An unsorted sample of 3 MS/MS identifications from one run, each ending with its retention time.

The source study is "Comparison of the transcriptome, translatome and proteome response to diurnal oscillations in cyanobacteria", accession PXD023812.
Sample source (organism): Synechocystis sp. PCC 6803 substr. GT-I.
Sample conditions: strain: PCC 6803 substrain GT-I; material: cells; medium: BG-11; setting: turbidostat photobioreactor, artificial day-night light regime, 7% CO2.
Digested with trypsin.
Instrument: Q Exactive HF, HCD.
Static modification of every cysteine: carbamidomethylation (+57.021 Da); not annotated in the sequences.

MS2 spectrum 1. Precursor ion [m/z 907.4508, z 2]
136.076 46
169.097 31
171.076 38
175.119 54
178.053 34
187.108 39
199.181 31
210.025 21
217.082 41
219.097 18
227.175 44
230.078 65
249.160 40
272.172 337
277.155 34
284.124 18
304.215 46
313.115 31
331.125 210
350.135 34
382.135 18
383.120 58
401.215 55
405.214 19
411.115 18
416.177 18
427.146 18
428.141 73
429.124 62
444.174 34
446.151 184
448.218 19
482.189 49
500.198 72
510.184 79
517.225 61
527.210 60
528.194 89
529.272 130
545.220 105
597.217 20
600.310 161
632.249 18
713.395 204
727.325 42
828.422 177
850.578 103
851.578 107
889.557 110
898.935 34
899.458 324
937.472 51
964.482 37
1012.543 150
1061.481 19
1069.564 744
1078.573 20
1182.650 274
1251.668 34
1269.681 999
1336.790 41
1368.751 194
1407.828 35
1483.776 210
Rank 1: TN(+0.98)NN(+0.98)VSLGLADLAGAEPR - strong
Marked peaks:
- 175.12: y1+ +R
- 272.17: y2+ +P
- 401.22: y3+ +E
- 529.27: y5+ +GA
- 600.31: y6+ +A
- 713.40: y7+ +L
- 828.42: y8+ +D
- 899.46: y9+ +A
- 1012.54: y10+ +L
- 1069.56: y11+ +G
- 1182.65: y12+ +L
- 1269.68: y13+ +S
- 1368.75: y14+ +V
- 1483.78: y15+ +N(+0.98)
- 217.08: b2+ +TN(+0.98)
- 331.13: b3+ +N
- 446.15: b4+ +N(+0.98)
- 545.22: b5+ +V
- 632.25: b6+ +S
- 1251.67: y13-H2O+
- 313.12: b3-H2O+
- 428.14: b4-H2O+
- 429.12: b4-NH3+
- 527.21: b5-H2O+
- 528.19: b5-NH3+
- 727.33: b7-H2O+
- 517.23: a5+
- 898.94: p-NH3++
- 169.10: internal-VS-H2O
- 187.11: internal-VS
- 230.08: internal-N(+0.98)N
- 416.18: internal-NN(+0.98)VS
- 444.17: internal-N(+0.98)NN(+0.98)V
tR = 58.2 min

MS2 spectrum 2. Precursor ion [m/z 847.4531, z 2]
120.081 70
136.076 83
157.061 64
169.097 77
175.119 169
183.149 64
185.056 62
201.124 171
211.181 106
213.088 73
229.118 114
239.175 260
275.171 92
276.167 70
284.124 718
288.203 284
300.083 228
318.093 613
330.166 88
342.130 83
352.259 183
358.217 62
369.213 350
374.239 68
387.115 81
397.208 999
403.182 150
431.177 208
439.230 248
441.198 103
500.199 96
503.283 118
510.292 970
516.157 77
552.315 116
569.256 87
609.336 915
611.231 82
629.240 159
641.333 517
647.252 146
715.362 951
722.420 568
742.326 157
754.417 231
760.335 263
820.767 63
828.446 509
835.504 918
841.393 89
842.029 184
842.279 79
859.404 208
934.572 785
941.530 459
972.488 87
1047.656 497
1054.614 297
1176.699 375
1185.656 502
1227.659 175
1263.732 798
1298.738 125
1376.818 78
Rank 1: N(+0.98)SDLSELVLLGIYTR - very strong
Marked peaks:
- 175.12: y1+ +R
- 276.17: y2+ +T
- 439.23: y3+ +Y
- 552.32: y4+ +I
- 609.34: y5+ +G
- 722.42: y6+ +L
- 835.50: y7+ +L
- 934.57: y8+ +V
- 1047.66: y9+ +L
- 1176.70: y10+ +E
- 1263.73: y11+ +S
- 1376.82: y12+ +L
- 318.09: b3+ +N(+0.98)SD
- 431.18: b4+ +L
- 647.25: b6+ +SE
- 760.34: b7+ +L
- 859.40: b8+ +V
- 972.49: b9+ +L
- 185.06: b2-H2O+
- 300.08: b3-H2O+
- 500.20: b5-H2O+
- 629.24: b6-H2O+
- 742.33: b7-H2O+
- 841.39: b8-H2O+
- 403.18: a4+
- 201.12: internal-LS
- 229.12: internal-DL
- 330.17: internal-LSE
- 136.08: imm(Y)
tR = 75.3 min

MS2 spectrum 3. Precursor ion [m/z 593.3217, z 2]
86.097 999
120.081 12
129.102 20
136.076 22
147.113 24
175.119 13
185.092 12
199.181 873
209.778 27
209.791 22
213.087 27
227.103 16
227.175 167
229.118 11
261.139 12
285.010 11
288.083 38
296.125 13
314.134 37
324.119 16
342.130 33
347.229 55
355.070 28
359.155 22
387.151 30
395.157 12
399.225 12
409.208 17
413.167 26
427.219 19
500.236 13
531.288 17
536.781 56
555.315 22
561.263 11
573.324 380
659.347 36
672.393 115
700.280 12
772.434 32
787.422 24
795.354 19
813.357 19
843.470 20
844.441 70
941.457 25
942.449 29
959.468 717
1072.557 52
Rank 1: IIN(+0.98)GDVPESLK - very strong
Marked peaks:
- 147.11: y1+ +K
- 347.23: y3+ +SL
- 573.32: y5+ +PE
- 672.39: y6+ +V
- 787.42: y7+ +D
- 844.44: y8+ +G
- 959.47: y9+ +N(+0.98)
- 1072.56: y10+ +I
- 536.78: y10++
- 227.18: b2+ +II
- 399.23: b4+ +N(+0.98)G
- 129.10: y1-H2O+
- 555.32: y5-H2O+
- 941.46: y9-H2O+
- 942.45: y9-NH3+
- 199.18: a2+
- 227.10: internal-PE
- 229.12: internal-IN(+0.98)
- 288.08: internal-N(+0.98)GD
- 296.13: internal-PES-H2O
- 314.13: internal-PES
- 387.15: internal-N(+0.98)GDV
- 427.22: internal-PESL
- 86.10: imm(L/I)
tR = 36.6 min